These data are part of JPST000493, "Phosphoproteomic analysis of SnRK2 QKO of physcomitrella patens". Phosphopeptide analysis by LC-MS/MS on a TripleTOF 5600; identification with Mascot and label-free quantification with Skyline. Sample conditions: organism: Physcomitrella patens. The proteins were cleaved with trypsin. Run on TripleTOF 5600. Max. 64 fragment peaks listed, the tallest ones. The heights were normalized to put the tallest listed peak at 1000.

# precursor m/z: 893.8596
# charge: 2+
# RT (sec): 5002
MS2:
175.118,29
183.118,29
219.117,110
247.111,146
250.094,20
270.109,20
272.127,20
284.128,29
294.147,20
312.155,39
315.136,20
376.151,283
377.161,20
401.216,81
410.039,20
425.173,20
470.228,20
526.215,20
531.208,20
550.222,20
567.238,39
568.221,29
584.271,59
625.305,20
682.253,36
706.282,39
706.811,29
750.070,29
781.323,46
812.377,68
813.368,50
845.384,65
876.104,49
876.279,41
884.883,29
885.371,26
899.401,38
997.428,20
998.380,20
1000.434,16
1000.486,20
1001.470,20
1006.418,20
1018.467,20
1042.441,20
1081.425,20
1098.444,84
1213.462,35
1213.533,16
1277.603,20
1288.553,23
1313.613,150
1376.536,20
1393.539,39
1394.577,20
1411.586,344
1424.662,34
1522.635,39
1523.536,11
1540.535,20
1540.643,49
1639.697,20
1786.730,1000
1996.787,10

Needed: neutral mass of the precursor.
1785.705 Da; that is (m/z − 1.00728) times 2.

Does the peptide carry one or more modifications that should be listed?
Yes, the peptide has oxidation on M1 and phosphorylation on S12.

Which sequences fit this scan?
M(ox)VEPTDTSEVNS(ph)PER
Confidence: firm

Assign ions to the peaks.
175.118 → y(1)
219.117 → a(2)
247.111 → b(2)
312.155 → b(3)-64
376.151 → b(3)
401.216 → y(3)
470.228 → y(4)-98
568.221 → y(4)
584.271 → y(5)-98
682.253 → y(5)
706.282 → y(12)(2+)
781.323 → y(6)
812.377 → y(7)-98
813.368 → b(8)-64
1000.486 → y(9)-98
1006.418 → b(9)
1081.425 → y(9)-17
1098.444 → y(9)
1213.462 → y(10)
1288.553 → b(12)-98
1313.613 → y(12)-98
1393.539 → y(12)-18
1411.586 → y(12)
1522.635 → y(13)-18
1540.643 → y(13)
1639.697 → y(14)
1786.730 → prec

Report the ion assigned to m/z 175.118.
At m/z 175.118: y(1), corresponding to the last residue (R), charge 1+.

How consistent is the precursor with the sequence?
Against the calculated m/z of 893.8637, the error is -4.6 ppm.

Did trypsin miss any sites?
Missed sites: 0.